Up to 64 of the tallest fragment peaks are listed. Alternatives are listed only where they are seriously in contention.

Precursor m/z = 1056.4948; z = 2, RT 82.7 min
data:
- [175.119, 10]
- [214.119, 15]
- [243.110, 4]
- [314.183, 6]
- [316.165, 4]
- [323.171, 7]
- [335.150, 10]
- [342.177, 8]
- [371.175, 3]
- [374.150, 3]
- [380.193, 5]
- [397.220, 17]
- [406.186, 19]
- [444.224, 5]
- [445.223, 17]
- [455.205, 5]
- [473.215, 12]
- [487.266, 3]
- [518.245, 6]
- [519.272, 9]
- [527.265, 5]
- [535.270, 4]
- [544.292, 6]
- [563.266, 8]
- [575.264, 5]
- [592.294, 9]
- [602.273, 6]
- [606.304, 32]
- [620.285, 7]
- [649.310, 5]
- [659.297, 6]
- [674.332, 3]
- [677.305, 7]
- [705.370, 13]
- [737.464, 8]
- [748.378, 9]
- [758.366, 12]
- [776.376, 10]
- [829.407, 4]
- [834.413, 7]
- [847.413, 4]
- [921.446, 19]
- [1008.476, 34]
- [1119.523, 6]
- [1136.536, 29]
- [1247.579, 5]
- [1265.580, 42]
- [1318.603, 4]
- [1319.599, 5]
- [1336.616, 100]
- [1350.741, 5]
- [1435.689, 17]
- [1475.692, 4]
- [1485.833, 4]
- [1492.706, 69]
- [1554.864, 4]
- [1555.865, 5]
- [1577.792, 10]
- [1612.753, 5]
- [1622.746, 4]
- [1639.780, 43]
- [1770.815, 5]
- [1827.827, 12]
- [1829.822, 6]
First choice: GGVAGMFGVAEQSSEVSLAC[Carbamidomethyl]R (0.99)
Modifications: carbamidomethylation on C20
Calculated monoisotopic mass: 2110.9776 Da
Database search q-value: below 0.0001
Neutral mass: 2110.975 Da
Labelled peaks: 175.119: y1, 214.119: b3, 314.183: a5, 335.150: y2, 342.177: b5, 406.186: y3, 445.223: a6, 455.205: b6-18, 473.215: b6, 519.272: y4, 592.294: a7, 602.273: b7-18, 606.304: y5, 620.285: b7, 649.310: a8, 659.297: b8-18, 677.305: b8, 705.370: y6, 748.378: a9, 758.366: b9-18, 776.376: b9, 829.407: b10-18, 834.413: y7, 847.413: b10, 921.446: y8, 1008.476: y9, 1136.536: y10, 1247.579: y11-18, 1265.580: y11, 1318.603: y12-18, 1319.599: y12-17, 1336.616: y12, 1435.689: y13, 1475.692: y14-17, 1492.706: y14, 1622.746: y15-17, 1639.780: y15, 1770.815: y16, 1827.827: y17

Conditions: The sample analysed here came from Methylocystis hydrogenophila. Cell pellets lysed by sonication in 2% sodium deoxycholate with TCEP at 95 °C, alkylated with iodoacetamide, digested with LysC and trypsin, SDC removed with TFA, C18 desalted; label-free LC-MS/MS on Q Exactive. The sample: strain: SC2; material: cells. The protease here was trypsin. Data were collected on Q Exactive.